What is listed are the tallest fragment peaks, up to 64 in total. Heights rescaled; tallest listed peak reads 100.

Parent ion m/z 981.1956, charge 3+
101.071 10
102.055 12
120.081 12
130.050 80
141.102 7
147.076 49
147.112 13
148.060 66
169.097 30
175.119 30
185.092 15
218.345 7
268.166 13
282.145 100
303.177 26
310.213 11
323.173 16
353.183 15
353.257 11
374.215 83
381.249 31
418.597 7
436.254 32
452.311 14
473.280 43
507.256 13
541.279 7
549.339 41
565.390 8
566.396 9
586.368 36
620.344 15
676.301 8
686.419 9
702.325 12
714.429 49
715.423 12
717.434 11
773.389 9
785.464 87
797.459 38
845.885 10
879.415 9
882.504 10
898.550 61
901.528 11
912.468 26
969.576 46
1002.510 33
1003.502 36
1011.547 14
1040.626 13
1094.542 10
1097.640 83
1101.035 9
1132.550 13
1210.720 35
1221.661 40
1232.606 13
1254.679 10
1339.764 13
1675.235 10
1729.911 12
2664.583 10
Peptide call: (ac)-M(ox)AAPAPGLISVFSSSQELGAALAQLVAQR - 0.90
Molecular formula: C129H213N35O41S | Calculated monoisotopic mass: 2940.5379 Da | Bond coverage: 14 of 28 | Protein: 6-phosphogluconolactonase (PGLS, O95336) | Organism: Homo sapiens | Measured neutral mass: 2940.565 Da
Annotation:
101.071 10 imm. Q
102.055 12 imm. E
120.081 12 imm. F
130.050 80 ?
141.102 7 internal-AP-CO
147.076 49 ?
147.112 13 ?
148.060 66 ?
169.097 30 internal-AP
175.119 30 y1
185.092 15 ?
218.345 7 ?
268.166 13 internal-PGL
282.145 100 ?
303.177 26 y2
310.213 11 ?
323.173 16 internal-PAPG
353.183 15 ?
353.257 11 ?
374.215 83 y3
381.249 31 internal-PGLI
418.597 7 ?
436.254 32 internal-PAPGL
452.311 14 ?
473.280 43 y4
507.256 13 ?
541.279 7 ?
549.339 41 internal-PAPGLI
565.390 8 ?
566.396 9 ?
586.368 36 y5
620.344 15 ?
676.301 8 ?
686.419 9 ?
702.325 12 ?
714.429 49 y6
715.423 12 ?
717.434 11 ?
773.389 9 ?
785.464 87 y7
797.459 38 ?
845.885 10 ?
879.415 9 ?
882.504 10 ?
898.550 61 y8
901.528 11 ?
912.468 26 ?
969.576 46 y9
1002.510 33 ?
1003.502 36 ?
1011.547 14 ?
1040.626 13 y10
1094.542 10 ?
1097.640 83 y11
1101.035 9 ?
1132.550 13 ?
1210.720 35 y12
1221.661 40 y24^2+
1232.606 13 ?
1254.679 10 ?
1339.764 13 y13
1675.235 10 ?
1729.911 12 ?
2664.583 10 ?

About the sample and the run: Sample: Homo sapiens. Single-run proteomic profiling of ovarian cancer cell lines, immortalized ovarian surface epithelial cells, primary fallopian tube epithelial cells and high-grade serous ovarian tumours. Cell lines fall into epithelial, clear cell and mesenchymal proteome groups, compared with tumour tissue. Sample details: material: cell line; strain: OVCA433. Proteolysis was carried out with trypsin. Ions fragmented via HCD.